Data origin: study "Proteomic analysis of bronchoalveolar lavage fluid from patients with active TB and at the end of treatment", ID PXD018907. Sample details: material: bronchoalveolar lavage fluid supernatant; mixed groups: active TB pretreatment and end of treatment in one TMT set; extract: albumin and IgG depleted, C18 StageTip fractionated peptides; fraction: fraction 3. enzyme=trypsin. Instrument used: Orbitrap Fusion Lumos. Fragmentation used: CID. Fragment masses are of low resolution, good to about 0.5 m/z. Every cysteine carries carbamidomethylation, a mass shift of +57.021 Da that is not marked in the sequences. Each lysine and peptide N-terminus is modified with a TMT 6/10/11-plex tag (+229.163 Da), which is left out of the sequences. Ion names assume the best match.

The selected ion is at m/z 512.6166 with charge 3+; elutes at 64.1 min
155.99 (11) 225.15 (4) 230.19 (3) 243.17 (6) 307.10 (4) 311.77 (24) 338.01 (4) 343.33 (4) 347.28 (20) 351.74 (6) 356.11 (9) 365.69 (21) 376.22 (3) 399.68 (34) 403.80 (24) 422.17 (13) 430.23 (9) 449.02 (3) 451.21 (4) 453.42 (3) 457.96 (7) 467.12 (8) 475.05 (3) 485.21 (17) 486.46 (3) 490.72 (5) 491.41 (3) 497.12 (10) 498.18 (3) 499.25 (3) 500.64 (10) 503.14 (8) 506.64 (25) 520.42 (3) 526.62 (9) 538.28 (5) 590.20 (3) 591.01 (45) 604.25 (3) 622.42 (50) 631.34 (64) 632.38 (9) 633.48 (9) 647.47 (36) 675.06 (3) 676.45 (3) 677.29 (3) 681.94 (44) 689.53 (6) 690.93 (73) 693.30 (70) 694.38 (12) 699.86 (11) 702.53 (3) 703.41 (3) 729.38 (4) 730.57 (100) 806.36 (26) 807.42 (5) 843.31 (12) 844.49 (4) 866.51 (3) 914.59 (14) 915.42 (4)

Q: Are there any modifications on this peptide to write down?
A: Negative.

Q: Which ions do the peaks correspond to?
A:
m/z 155.99: y1 +H
m/z 356.11: y3 +IS
m/z 485.21: y4 +E
m/z 622.42: y5 +H
m/z 311.77: y5^2+
m/z 693.30: y6 +A
m/z 347.28: y6^2+
m/z 806.36: y7 +I
m/z 403.80: y7^2+
m/z 453.42: y8^2+ +V
m/z 430.23: b2 +SL
m/z 631.34: b4 +SN
m/z 730.57: b5 +V
m/z 365.69: b5^2+
m/z 843.31: b6 +I
m/z 422.17: b6^2+
m/z 914.59: b7 +A
m/z 457.96: b7^2+
m/z 526.62: b8^2+ +H
m/z 591.01: b9^2+ +E
m/z 647.47: b10^2+ +I
m/z 690.93: b11^2+ +S
m/z 225.15: y2-H2O
m/z 467.12: y4-H2O
m/z 604.25: y5-H2O
m/z 499.25: b3-H2O
m/z 681.94: b11-H2O^2+
m/z 506.64: prec-H2O^3+
m/z 632.38: b4 M+1
m/z 694.38: y6 M+1
m/z 807.42: y7 M+1
m/z 844.49: b6 M+1
m/z 915.42: b7 M+1

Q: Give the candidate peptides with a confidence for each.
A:
#1 SLSNVIAHEISH (confidence 99%)

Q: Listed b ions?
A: b2, b4, b5, b6, b7, b8, b9, b10 and b11.

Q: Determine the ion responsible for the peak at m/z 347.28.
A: The peak at m/z 347.28 belongs to y6^2+, i.e. the last 6 residues (AHEISH), charge 2+.

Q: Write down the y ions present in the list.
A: y1, y3, y4, y5, y6, y7 and y8.

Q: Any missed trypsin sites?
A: No missed sites.